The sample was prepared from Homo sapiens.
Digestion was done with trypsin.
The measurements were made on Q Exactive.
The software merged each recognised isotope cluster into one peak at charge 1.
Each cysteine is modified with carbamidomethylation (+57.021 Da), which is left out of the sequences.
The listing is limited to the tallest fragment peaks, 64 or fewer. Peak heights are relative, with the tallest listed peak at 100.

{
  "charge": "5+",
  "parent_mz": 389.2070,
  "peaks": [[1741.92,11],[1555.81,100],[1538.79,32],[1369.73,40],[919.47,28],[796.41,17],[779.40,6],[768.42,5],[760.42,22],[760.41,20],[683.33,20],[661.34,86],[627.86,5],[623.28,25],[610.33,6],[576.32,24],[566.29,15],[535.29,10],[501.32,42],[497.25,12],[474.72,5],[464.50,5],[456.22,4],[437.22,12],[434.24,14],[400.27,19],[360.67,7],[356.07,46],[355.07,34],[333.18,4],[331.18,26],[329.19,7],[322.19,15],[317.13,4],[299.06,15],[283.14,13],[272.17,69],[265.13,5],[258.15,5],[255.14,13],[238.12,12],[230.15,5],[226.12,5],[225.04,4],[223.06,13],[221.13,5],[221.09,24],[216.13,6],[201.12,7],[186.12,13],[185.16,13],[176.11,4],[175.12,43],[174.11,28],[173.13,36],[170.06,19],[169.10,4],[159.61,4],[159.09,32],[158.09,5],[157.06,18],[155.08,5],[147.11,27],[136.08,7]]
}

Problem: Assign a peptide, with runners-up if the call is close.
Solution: SNGKWDRPQIVCTKPR
Match probability: 99%

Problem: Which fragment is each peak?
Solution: 158.09 -> y1-17, 159.09 -> Imm-W, 175.12 -> y1, 186.12 -> int(GK), 226.12 -> int(PQ), 230.15 -> int(TK), 255.14 -> y2-17, 272.17 -> y2, 331.18 -> y5^2, 400.27 -> y3, 497.25 -> int(DRPQ), 501.32 -> y4, 627.86 -> y10^2, 661.34 -> y5, 760.41 -> y6, 919.47 -> y15-17^2, 1369.73 -> y11, 1538.79 -> y12-17, 1555.81 -> y12

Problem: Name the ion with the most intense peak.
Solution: The peak at m/z 1555.81 belongs to y12, i.e. the last 12 residues (WDRPQIVCTKPR), charge 1+.

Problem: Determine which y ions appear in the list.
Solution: y1, y2, y3, y4, y5, y6, y10, y11 and y12.

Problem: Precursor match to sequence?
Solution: m/z (calc) = 389.2073; error = -0.9 ppm.